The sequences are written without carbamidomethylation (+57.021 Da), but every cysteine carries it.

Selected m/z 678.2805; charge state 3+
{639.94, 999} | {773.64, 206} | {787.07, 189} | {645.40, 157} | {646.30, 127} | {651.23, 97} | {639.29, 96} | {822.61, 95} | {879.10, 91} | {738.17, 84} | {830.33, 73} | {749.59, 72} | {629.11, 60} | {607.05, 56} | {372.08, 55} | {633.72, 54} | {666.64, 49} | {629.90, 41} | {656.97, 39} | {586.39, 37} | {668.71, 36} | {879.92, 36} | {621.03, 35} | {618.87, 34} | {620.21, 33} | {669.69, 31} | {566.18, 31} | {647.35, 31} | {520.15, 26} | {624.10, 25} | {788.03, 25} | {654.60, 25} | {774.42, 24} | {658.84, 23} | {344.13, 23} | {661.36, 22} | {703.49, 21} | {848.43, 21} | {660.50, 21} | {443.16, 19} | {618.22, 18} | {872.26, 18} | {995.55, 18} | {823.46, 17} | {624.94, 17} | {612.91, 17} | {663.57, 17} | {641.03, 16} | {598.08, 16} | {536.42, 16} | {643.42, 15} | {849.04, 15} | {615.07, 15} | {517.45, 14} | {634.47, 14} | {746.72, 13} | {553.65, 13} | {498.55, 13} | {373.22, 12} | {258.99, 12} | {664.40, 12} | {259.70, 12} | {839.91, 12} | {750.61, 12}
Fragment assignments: {"703.49": "y12++", "787.07": "y13++", "879.10": "y15++", "738.17": "y13-H3PO4++", "645.40": "b6-H3PO4+", "661.36": "b12-H3PO4++", "773.64": "y14-H3PO4++ or b14-H3PO4++", "822.61": "y14++ or b14++"}
Proposed peptides:
- EM[Oxidation]LAS[Phospho]DDEEESSPKIEK [0.45]
- EM[Oxidation]LASDDEEESS[Phospho]PKIEK [0.30]
- EM[Oxidation]LASDDEEES[Phospho]SPKIEK [0.15]
Too few site-determining ions to place the modification firmly.
Protein: Nexilin (Nexn, Q7TPW1) | Organism: Mus musculus

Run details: The sample material stems from Mus musculus. The sample: material: heart; extract: phosphopeptide enrichment (Fe-IMAC); method: LTQ Orbitrap Velos, CID ion trap MS/MS. Peptides were generated by digestion with trypsin. Acquired with CID fragmentation. Fragment tolerance: 0.5 m/z.